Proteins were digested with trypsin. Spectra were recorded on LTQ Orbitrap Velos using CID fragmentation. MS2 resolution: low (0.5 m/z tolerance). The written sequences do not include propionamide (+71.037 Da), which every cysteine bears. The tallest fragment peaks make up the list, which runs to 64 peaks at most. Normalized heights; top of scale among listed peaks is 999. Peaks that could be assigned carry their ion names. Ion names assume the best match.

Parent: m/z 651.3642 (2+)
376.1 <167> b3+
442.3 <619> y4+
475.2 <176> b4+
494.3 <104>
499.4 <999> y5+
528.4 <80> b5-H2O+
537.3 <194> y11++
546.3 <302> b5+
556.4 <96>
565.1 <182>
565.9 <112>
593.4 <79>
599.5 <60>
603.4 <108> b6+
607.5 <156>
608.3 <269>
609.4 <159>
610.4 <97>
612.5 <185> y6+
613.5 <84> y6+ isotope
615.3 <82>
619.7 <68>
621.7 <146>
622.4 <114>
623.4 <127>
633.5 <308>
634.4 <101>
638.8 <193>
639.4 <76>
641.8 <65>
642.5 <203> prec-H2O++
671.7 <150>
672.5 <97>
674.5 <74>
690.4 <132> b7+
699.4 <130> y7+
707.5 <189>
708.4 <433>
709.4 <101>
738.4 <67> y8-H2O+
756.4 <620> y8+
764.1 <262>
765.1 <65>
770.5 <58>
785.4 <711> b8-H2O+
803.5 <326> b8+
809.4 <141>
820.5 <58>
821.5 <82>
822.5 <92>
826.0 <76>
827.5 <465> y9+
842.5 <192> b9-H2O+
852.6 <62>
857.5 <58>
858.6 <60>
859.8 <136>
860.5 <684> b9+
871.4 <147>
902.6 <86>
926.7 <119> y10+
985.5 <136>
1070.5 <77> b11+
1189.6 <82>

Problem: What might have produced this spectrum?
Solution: DIFVAGSIGPLGR
How sure: near certain, 99%
Other possibilities: none close

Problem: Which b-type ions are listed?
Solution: b3, b4, b5, b6, b7, b8, b9 and b11.